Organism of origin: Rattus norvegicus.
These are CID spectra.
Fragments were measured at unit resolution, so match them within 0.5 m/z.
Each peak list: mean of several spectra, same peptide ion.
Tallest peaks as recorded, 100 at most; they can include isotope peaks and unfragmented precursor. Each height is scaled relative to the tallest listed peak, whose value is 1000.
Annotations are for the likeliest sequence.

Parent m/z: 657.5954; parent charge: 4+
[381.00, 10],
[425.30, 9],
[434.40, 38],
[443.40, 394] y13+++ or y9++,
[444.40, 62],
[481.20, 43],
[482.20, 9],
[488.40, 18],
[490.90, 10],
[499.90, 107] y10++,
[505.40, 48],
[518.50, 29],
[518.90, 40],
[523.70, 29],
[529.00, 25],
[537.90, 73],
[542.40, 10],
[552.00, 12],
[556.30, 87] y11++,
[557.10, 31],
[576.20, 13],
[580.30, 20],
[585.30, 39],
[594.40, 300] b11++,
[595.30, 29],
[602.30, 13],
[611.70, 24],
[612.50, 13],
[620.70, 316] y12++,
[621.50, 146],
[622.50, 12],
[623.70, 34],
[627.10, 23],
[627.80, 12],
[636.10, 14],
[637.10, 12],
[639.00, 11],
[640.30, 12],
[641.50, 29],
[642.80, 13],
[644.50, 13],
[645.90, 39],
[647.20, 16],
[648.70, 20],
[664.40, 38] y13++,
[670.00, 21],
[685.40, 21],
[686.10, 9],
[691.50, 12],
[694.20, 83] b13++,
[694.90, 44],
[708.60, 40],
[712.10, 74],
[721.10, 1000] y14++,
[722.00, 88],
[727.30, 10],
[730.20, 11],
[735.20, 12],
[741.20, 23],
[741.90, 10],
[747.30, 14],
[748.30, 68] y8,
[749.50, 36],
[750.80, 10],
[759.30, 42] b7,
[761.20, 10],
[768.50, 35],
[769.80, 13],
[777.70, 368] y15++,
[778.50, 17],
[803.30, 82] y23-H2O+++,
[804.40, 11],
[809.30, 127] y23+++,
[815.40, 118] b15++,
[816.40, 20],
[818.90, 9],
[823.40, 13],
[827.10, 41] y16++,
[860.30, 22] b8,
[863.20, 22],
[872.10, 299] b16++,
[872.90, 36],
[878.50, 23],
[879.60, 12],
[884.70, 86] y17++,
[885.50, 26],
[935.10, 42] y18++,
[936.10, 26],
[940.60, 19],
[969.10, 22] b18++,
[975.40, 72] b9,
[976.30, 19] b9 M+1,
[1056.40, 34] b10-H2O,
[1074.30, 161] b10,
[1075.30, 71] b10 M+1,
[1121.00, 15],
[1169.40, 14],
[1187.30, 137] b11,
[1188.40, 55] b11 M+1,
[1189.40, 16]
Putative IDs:
* AMSVEQLTDVLISEILHGADGTSIK (confidence 99%)
Theoretical neutral mass: 2626.3524 Da
Explained intensity: 70%
From protein: N-acetyltaurine hydrolase (Pter, Q63530)
Protein positions: 139-163
Species: Rattus norvegicus
Residues the ladder does not order: A1-M2, S3-L7, A19-K25